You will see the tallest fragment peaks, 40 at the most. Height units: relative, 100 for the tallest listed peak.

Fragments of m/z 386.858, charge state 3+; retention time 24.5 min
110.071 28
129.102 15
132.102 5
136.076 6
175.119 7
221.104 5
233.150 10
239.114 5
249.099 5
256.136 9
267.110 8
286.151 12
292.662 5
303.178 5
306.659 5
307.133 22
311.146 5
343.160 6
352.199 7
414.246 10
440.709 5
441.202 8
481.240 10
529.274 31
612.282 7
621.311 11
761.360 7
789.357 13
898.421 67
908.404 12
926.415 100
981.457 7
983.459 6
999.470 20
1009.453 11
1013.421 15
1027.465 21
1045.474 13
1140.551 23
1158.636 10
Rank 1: REKDMEHTL [0.99]
Modified residues: none | Elemental formula: C47H79N15O17S | Species: Homo sapiens | Order not fixed by the main ion series: R1-E2, M5-E6
Peak assignments: 926.415 is b7 | 898.421 is a7 | 529.274 is b4 | 110.071 is imm. H | 1027.465 is b8 | 999.470 is a8 | 789.357 is b6 | 286.151 is b2 | 908.404 is b7-18 | 1009.453 is b8-18 | 414.246 is b3 | 233.150 is y2 | 481.240 is y4-18 | 256.136 is b4-18(2+) | 267.110 is internal EH | 352.199 is y3-18 | 761.360 is a6 | 612.282 is y5-18 | 239.114 is internal HT | 249.099 is internal EH-18 | 132.102 is y1 | 221.104 is internal HT-18

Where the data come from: Species of origin: Homo sapiens. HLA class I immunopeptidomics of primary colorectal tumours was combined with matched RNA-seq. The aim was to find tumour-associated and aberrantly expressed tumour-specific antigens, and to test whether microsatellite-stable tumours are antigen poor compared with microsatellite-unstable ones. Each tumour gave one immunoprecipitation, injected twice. Sample conditions: material: primary tumor tissue (colon); clinical group: colorectal adenocarcinoma; extract: HLA class I peptides (W6/32 immunoprecipitation). The samples were not digested with a protease. Tandem mass spectra were obtained on Orbitrap Ascend.